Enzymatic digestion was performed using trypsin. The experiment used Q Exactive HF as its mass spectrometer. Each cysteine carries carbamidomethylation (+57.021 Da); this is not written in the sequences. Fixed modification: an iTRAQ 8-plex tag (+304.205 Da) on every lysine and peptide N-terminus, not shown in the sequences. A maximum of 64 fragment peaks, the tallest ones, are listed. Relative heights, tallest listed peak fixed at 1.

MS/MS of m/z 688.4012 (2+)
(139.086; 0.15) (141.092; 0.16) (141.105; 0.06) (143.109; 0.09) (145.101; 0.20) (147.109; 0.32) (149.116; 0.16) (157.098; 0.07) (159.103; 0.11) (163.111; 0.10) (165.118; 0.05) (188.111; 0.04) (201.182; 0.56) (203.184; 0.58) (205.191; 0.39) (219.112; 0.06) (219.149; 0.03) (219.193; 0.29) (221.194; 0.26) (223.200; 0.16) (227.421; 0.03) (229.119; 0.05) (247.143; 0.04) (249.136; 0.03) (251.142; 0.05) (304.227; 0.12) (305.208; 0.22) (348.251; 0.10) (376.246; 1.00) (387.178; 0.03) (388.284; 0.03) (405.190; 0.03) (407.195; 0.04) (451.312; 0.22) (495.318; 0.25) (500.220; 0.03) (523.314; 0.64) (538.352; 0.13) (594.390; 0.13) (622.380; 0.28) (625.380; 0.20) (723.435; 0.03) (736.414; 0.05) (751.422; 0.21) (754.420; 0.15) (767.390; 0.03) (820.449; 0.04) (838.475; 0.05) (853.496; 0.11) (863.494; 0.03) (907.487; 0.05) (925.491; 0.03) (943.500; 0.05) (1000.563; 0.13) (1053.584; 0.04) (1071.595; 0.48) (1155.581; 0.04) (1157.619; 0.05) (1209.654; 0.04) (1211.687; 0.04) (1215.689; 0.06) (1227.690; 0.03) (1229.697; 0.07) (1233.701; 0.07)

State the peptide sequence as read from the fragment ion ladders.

The precursor ion at m/z 688.4012 carries charge 2+, so its neutral mass is 1374.788 Da.

y series read C-terminus first; origin at water plus a proton (19.018):
y1 451.312: +432.294 = K(+304.21)
y2 538.352: +87.040 = S
y3 625.380: +87.028 = S
y4 754.420: +129.040 = E
y5 853.496: +99.076 = V
y6 1000.563: +147.067 = F
The gap from the last y ion to the whole peptide (MH+) is 375.23, which corresponds to A with the terminal +304.21

Stepping through the b ions from the N-terminus, beginning from a proton (1.007):
b1 376.246: +375.239 = A with the terminal +304.21
b2 523.314: +147.068 = F
b3 622.380: +99.066 = V
b4 751.422: +129.042 = E
b6 925.491: +174.069 = maybe S + S
Spacing between the final b ion and MH+ minus water: 432.29 = K(+304.21)

So the match is AFVESSK, and its mass works out to 1374.797 Da.

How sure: confident, 99%
Assignments:
int FV-CO	219.149
int VE	229.119
int FV	247.143
a1	348.251
b1	376.246
y1	451.312
a2	495.318
b2	523.314
y2	538.352
a3	594.390
b3	622.380
y3	625.380
a4	723.435
y4-H2O	736.414
b4	751.422
y4	754.420
b5-H2O	820.449
b5	838.475
y5	853.496
b6-H2O	907.487
b6	925.491
y6	1000.563